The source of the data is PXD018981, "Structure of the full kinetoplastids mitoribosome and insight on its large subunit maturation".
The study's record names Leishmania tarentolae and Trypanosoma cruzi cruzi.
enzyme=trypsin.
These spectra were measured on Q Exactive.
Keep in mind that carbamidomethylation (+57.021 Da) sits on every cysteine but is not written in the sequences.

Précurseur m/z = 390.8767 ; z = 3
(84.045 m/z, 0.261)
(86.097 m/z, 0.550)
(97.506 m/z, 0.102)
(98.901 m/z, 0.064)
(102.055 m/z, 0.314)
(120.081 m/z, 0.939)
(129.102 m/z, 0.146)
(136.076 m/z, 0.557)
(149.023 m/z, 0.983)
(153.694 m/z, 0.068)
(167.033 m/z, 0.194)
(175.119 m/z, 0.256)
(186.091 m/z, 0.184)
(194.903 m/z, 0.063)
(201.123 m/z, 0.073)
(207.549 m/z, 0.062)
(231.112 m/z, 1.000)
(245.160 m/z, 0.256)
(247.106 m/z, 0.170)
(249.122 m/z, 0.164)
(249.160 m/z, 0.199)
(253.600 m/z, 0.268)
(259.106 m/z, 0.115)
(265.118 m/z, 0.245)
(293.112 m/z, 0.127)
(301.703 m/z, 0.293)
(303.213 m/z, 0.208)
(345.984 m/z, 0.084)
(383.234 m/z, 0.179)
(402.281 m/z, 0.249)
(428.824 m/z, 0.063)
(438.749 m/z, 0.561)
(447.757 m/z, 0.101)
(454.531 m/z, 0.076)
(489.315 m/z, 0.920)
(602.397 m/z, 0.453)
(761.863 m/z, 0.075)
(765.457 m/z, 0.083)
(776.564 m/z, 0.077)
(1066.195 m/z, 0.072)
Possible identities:
1) EFEYLSVKR | firm, 99%
PTMs: none; Formula: C54H83N13O16; Calculated mass: 1169.6081 Da; Mass error: +0.2 ppm; Intensity explained: 64%; Cleavages seen: 7 of 8
Peak identities:
m/z 84.045: immonium E-H2O
m/z 86.097: immonium L/I
m/z 102.055: a1
m/z 120.081: immonium F
m/z 136.076: immonium Y
m/z 175.119: y1
m/z 201.123: internal-LS
m/z 245.160: y4^2+
m/z 249.122: a2
m/z 259.106: b2-H2O
m/z 265.118: internal-EY-CO
m/z 293.112: internal-EY
m/z 301.703: y5^2+
m/z 303.213: y2
m/z 383.234: y6^2+
m/z 402.281: y3
m/z 438.749: y7-H2O^2+
m/z 447.757: y7^2+
m/z 489.315: y4
m/z 602.397: y5
m/z 765.457: y6